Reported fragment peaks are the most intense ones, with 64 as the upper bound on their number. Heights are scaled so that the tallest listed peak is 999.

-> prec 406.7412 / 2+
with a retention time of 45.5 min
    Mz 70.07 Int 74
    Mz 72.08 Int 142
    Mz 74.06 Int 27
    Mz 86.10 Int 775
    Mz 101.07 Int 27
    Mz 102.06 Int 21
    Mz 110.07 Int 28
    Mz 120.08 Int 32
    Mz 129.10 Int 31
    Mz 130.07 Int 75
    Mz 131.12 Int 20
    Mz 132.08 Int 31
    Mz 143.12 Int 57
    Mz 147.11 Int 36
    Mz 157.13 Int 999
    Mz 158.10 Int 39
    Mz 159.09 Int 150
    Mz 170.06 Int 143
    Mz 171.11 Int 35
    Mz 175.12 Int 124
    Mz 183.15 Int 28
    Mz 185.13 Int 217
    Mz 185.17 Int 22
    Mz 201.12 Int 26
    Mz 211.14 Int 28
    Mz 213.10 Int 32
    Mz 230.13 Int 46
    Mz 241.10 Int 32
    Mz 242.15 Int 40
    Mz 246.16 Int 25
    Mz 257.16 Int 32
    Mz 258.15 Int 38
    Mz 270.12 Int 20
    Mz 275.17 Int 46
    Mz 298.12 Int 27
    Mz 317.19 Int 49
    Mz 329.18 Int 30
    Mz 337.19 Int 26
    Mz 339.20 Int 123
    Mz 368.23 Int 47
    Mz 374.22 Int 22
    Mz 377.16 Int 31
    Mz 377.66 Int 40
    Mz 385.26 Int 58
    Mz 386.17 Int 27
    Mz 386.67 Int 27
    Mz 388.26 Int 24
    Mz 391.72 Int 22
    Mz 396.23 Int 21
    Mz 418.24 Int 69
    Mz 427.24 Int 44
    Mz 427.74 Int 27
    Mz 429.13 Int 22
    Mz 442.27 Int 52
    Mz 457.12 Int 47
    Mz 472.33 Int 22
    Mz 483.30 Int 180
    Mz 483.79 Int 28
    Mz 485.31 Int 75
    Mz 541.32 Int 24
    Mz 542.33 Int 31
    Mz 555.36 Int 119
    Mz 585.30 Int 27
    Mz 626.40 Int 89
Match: WAGLPLR, probability 80% / WAGIPLR, probability 15%
Leucine and isoleucine cannot be told apart here.
Explained peaks, taking the likeliest candidate:
    Mz 70.07 Int 74 P immonium
    Mz 72.08 Int 142 unknown
    Mz 74.06 Int 27 unknown
    Mz 86.10 Int 775 L/I immonium
    Mz 101.07 Int 27 unknown
    Mz 102.06 Int 21 unknown
    Mz 110.07 Int 28 unknown
    Mz 120.08 Int 32 unknown
    Mz 129.10 Int 31 unknown
    Mz 130.07 Int 75 unknown
    Mz 131.12 Int 20 unknown
    Mz 132.08 Int 31 unknown
    Mz 143.12 Int 57 unknown
    Mz 147.11 Int 36 unknown
    Mz 157.13 Int 999 unknown
    Mz 158.10 Int 39 y_1-NH3
    Mz 159.09 Int 150 W immonium
    Mz 170.06 Int 143 unknown
    Mz 171.11 Int 35 unknown
    Mz 175.12 Int 124 y_1
    Mz 183.15 Int 28 unknown
    Mz 185.13 Int 217 unknown
    Mz 185.17 Int 22 unknown
    Mz 201.12 Int 26 unknown
    Mz 211.14 Int 28 unknown
    Mz 213.10 Int 32 unknown
    Mz 230.13 Int 46 a_2
    Mz 241.10 Int 32 unknown
    Mz 242.15 Int 40 internal AGL
    Mz 246.16 Int 25 unknown
    Mz 257.16 Int 32 unknown
    Mz 258.15 Int 38 unknown
    Mz 270.12 Int 20 unknown
    Mz 275.17 Int 46 unknown
    Mz 298.12 Int 27 unknown
    Mz 317.19 Int 49 unknown
    Mz 329.18 Int 30 unknown
    Mz 337.19 Int 26 unknown
    Mz 339.20 Int 123 internal AGLP
    Mz 368.23 Int 47 y_3-NH3
    Mz 374.22 Int 22 unknown
    Mz 377.16 Int 31 unknown
    Mz 377.66 Int 40 unknown
    Mz 385.26 Int 58 y_3
    Mz 386.17 Int 27 unknown
    Mz 386.67 Int 27 unknown
    Mz 388.26 Int 24 unknown
    Mz 391.72 Int 22 unknown
    Mz 396.23 Int 21 unknown
    Mz 418.24 Int 69 unknown
    Mz 427.24 Int 44 unknown
    Mz 427.74 Int 27 unknown
    Mz 429.13 Int 22 unknown
    Mz 442.27 Int 52 unknown
    Mz 457.12 Int 47 unknown
    Mz 472.33 Int 22 unknown
    Mz 483.30 Int 180 unknown
    Mz 483.79 Int 28 unknown
    Mz 485.31 Int 75 unknown
    Mz 541.32 Int 24 unknown
    Mz 542.33 Int 31 unknown
    Mz 555.36 Int 119 y_5
    Mz 585.30 Int 27 unknown
    Mz 626.40 Int 89 y_6

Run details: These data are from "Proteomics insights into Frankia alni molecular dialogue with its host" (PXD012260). Taxon: Frankia alni ACN14a. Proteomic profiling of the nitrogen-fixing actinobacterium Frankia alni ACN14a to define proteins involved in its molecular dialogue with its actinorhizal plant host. Sample conditions: strain: ACN14a. The digesting enzyme was trypsin. Instrument of acquisition: Q Exactive.